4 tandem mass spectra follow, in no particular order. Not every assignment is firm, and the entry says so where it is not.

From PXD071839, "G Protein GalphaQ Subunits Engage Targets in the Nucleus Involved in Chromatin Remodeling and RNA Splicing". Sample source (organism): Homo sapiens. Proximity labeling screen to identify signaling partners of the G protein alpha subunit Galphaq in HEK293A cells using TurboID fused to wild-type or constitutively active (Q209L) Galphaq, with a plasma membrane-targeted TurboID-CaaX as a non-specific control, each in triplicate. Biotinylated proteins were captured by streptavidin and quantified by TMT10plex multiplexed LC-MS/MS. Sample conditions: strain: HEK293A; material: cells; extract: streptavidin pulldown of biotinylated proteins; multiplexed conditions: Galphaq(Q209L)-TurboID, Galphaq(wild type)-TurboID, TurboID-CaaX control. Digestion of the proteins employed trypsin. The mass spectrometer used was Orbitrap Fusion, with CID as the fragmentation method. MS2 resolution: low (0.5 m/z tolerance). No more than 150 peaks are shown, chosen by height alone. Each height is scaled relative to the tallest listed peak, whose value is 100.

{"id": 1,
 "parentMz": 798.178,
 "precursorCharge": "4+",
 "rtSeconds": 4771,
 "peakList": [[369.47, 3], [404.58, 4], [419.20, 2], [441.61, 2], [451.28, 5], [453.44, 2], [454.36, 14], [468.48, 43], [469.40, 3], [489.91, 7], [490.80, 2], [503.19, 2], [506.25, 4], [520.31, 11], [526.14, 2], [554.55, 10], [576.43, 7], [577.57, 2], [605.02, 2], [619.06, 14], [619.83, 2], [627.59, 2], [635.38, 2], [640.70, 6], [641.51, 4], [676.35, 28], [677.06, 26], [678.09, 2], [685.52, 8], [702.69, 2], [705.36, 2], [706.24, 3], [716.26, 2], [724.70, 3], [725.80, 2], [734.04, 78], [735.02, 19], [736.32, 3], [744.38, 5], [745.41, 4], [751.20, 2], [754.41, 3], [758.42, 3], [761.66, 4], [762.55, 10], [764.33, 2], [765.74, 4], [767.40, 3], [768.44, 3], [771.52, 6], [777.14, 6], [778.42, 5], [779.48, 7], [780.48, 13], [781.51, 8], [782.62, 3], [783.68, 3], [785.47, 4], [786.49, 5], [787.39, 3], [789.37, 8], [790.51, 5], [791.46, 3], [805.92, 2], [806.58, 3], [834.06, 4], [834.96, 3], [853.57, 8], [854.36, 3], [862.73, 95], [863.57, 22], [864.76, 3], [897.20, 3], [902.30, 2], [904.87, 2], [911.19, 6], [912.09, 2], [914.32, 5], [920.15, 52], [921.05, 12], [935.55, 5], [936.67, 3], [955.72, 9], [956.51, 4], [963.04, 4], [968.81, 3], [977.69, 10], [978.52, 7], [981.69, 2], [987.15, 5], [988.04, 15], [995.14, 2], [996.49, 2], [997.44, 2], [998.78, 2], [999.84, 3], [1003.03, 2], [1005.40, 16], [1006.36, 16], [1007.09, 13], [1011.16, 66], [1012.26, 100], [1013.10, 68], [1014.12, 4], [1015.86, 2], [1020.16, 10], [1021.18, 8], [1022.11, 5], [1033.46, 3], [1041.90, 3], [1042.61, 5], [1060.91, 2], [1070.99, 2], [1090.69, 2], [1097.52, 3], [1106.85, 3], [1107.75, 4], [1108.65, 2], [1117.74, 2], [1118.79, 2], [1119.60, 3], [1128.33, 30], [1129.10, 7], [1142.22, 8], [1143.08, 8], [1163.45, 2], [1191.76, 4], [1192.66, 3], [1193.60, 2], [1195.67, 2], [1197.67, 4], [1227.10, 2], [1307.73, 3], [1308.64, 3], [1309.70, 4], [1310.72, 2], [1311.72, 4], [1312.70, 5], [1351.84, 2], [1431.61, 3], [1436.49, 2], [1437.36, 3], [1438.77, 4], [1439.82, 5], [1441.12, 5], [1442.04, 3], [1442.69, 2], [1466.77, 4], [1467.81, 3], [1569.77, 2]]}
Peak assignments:
| m/z | ion |
|---|---|
| 451.28 | y1 +K[TMTpro] |
| 935.55 | y6 |
| 468.48 | y6(2+) |
| 920.15 | y15(2+) |
| 977.69 | y16(2+) +D |
| 1142.22 | y19(2+) +AEE |
| 454.36 | b3(2+) +[TMTpro]-K[TMTpro]AV |
| 1107.75 | b5 +AE |
| 554.55 | b5(2+) |
| 619.06 | b6(2+) +E |
| 1351.84 | b7 +D |
| 676.35 | b7(2+) |
| 762.55 | b9(2+) +N[Deamidated]G |
| 955.72 | b13(2+) |
| 1020.16 | b14(2+) +E |
| 1128.33 | b16(2+) +TD |
| 1011.16 | b14-18(2+) |
| 780.48 | a2 |
| 734.04 | y11(2+) or b8(2+) |
| 862.73 | y14(2+) or b11(2+) |
| 936.67 | y6 13C |
| 1108.65 | b5 13C |
Possible identities:
- [TMTpro]-K[TMTpro]AVAEEDN[Deamidated]GSIGEETDSSPGRK[TMTpro]: 0.95

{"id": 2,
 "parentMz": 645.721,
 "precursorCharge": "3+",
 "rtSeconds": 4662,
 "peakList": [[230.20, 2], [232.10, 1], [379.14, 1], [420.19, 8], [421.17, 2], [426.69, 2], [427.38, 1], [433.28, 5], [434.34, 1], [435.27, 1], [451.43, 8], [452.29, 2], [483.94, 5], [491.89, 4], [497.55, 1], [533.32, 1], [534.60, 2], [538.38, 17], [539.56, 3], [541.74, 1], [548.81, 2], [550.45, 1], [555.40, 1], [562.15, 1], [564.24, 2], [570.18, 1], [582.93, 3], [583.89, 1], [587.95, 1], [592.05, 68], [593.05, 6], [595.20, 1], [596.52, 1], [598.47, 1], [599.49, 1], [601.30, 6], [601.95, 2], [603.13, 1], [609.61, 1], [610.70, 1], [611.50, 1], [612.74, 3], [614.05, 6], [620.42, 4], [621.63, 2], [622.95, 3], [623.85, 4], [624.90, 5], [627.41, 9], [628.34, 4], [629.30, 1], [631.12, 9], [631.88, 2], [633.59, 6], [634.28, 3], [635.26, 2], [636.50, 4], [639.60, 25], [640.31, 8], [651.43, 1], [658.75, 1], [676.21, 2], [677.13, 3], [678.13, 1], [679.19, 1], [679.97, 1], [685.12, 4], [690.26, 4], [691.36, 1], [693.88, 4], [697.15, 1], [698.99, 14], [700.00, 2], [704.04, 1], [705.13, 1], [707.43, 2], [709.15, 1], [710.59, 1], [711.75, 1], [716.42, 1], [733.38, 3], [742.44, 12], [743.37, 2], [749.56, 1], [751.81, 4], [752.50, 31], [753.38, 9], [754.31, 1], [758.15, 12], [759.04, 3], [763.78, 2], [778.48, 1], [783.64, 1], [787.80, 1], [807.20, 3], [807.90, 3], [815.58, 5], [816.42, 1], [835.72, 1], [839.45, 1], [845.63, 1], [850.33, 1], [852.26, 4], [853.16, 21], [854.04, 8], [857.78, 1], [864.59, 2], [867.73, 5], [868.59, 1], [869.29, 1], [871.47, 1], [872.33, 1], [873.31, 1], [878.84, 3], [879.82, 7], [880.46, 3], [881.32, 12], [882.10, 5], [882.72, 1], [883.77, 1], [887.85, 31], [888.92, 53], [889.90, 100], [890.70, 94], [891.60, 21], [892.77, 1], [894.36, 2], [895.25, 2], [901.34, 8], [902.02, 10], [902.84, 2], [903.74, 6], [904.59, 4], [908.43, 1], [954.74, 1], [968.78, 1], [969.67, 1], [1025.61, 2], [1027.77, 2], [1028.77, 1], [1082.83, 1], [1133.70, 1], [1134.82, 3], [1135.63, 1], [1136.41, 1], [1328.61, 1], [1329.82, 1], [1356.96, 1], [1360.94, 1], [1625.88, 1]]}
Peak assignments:
| m/z | ion |
|---|---|
| 451.43 | y1 +K[TMTpro] |
| 538.38 | y2 +S |
| 752.50 | y4 +TL |
| 758.15 | y8(2+) |
| 420.19 | b1 +[TMTpro]-D |
| 483.94 | b3(2+) +K[TMTpro]N |
| 592.05 | b5(2+) +TD |
| 698.99 | b7(2+) +TL |
| 742.44 | b8(2+) +S |
| 433.28 | y1-18 |
| 639.60 | prec-18(3+) |
| 421.17 | b1 13C |
| 434.34 | y1-18 13C |
| 452.29 | y1 13C |
| 539.56 | y2 13C |
| 753.38 | y4 13C |
Possible identities:
- [TMTpro]-DK[TMTpro]NTDTLSK[TMTpro] isolated at M+1: 0.99

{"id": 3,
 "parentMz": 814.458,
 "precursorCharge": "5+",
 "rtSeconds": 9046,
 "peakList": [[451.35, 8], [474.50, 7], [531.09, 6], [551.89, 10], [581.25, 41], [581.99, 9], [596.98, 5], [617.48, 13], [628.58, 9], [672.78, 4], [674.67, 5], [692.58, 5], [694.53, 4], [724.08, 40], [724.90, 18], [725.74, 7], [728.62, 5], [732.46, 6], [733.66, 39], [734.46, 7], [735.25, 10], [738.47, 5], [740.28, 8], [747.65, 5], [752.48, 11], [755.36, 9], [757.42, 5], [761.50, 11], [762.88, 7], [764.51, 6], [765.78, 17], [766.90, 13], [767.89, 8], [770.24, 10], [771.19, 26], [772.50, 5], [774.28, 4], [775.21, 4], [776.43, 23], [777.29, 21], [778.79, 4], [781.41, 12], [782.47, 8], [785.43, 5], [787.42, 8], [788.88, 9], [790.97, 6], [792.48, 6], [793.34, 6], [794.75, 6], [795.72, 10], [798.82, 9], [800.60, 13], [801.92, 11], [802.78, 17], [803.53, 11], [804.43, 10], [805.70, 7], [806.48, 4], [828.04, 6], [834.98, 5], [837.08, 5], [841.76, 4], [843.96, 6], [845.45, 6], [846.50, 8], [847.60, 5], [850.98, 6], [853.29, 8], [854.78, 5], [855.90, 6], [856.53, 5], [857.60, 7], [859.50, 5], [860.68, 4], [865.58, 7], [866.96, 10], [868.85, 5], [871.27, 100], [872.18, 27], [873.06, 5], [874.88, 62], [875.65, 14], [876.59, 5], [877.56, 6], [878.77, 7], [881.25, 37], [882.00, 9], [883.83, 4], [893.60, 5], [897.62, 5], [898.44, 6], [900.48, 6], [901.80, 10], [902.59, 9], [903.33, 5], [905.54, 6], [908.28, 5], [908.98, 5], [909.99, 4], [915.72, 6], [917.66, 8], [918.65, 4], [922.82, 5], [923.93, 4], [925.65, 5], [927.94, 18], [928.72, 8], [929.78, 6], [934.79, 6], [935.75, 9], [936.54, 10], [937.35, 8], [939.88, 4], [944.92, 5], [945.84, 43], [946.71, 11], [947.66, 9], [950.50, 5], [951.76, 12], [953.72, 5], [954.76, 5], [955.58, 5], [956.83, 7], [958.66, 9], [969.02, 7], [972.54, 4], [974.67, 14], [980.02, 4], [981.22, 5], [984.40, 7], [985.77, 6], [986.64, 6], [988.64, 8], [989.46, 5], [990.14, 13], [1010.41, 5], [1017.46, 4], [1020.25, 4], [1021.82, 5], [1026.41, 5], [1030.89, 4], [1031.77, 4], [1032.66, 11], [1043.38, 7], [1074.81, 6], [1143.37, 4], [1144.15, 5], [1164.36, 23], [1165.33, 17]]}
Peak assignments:
| m/z | ion |
|---|---|
| 628.58 | y8(2+) |
| 871.27 | y12(2+) |
| 935.75 | y13(2+) +E |
| 874.88 | y20(3+) |
| 945.84 | y22(3+) +NV |
| 733.66 | b3 +[TMTpro]-WEL |
| 846.50 | b4 +L |
| 974.67 | b5 +Q |
| 724.08 | b9(2+) |
| 881.25 | b12(2+) +GTR |
| 1164.36 | b17(2+) |
| 734.46 | b3 13C |
| 847.60 | b4 13C |
Possible identities:
- [TMTpro]-WELLQQMNVGTRPINLEPIFQGYIDSLK[TMTpro]R isolated at M+1: 0.70
- [TMTpro]-WELLQQMN[Deamidated]VGTRPINLEPIFQGYIDSLK[TMTpro]R: 0.15
- [TMTpro]-WELLQQMNVGTRPIN[Deamidated]LEPIFQGYIDSLK[TMTpro]R: 0.10

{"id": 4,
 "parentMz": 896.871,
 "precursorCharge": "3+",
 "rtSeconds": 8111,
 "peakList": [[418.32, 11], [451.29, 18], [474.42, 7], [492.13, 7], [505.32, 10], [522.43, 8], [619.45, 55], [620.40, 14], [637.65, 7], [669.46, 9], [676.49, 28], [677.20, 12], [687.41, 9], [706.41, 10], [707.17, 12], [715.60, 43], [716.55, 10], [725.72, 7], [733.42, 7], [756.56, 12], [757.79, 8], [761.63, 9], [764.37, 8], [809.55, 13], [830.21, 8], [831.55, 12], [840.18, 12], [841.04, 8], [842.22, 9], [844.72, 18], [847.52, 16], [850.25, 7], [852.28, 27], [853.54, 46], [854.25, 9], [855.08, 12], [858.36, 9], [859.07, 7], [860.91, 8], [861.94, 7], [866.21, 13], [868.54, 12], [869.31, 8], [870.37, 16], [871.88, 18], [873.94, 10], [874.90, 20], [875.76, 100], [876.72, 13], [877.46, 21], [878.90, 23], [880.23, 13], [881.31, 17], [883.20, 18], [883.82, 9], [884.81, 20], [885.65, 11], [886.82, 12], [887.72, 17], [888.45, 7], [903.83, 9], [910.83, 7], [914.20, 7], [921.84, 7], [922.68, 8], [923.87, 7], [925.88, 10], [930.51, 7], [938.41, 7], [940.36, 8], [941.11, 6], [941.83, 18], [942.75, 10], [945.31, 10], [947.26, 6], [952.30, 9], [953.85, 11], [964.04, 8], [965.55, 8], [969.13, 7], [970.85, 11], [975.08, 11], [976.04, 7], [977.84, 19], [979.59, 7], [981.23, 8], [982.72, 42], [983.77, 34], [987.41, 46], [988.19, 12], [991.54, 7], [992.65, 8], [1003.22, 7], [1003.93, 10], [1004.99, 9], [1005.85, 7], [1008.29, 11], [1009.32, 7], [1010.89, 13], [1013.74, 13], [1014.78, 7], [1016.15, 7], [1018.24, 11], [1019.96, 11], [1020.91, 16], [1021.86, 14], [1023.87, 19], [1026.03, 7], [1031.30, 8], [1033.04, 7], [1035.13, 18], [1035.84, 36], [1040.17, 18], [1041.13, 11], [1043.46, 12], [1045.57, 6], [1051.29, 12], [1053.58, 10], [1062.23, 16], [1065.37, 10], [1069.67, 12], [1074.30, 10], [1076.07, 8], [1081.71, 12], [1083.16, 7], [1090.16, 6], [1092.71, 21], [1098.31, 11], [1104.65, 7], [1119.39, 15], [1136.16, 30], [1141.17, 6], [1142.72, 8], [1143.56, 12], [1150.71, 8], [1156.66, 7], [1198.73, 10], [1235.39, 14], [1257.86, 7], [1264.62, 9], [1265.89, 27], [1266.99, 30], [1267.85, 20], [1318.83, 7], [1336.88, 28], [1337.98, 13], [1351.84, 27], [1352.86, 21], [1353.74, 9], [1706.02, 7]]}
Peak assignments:
| m/z | ion |
|---|---|
| 451.29 | y1 +K[TMTpro] |
| 522.43 | y2 +A |
| 619.45 | y3 +P |
| 756.56 | y4 +H |
| 1013.74 | y6 +AW |
| 1351.84 | y9 +PLQ |
| 1706.02 | y13 |
| 853.54 | y13(2+) |
| 987.41 | y16(2+) +PAV |
| 418.32 | b1 +[TMTpro]-L |
| 715.60 | b4 +SPI |
| 982.72 | b7 +PAV |
| 1150.71 | b9 +PA |
| 1336.88 | b11 +SV |
| 1119.39 | b19(2+) |
| 1318.83 | b11-18 |
| 620.40 | y3 13C |
| 716.55 | b4 13C |
| 1014.78 | y6 13C |
| 1337.98 | b11 13C |
| 1352.86 | y9 13C |
Possible identities:
- [TMTpro]-LSPIPAVPASVPLQAWHPAK[TMTpro] isolated at M+1: 0.90
- [TMTpro]-LSPIPAVPASVPLQ[Deamidated]AWHPAK[TMTpro]: 0.10